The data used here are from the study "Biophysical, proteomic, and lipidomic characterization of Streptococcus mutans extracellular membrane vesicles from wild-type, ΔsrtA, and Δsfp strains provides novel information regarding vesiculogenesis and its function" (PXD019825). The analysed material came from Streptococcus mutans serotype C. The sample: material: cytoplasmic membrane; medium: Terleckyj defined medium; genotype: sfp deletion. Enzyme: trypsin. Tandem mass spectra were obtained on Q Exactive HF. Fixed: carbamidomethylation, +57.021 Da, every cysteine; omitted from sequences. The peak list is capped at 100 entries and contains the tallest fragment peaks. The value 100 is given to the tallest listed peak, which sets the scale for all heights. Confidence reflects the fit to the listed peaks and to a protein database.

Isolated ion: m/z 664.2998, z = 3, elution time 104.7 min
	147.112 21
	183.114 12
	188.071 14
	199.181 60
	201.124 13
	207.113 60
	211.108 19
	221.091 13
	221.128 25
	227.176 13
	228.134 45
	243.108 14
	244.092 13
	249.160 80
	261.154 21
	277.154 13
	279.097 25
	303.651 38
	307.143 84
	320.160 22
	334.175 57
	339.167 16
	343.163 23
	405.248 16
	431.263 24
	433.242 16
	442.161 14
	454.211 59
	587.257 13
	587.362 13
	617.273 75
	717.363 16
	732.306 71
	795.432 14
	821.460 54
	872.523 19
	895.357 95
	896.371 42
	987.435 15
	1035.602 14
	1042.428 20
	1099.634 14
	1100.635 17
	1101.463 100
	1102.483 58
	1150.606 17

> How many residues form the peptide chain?
Peptide length = 17 residues.

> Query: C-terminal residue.
Lysine (K).

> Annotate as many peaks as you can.
147.112 y1
307.143 y2
454.211 y3
617.273 y4
732.306 y5
895.357 y6
1042.428 y7
277.154 b2
334.175 b3
433.242 b4
249.160 a2
405.248 a4
320.160 int(YGV)
442.161 int(YDY)

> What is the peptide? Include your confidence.
1. IYGVVGSGDTFYDYFCK [99%]

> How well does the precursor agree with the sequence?
Expected m/z 664.3012; deviation -2.2 ppm.

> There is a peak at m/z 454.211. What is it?
m/z 454.211 is y3: the last 3 residues (FCK), charge 1+.

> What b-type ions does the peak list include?
b2, b3 and b4.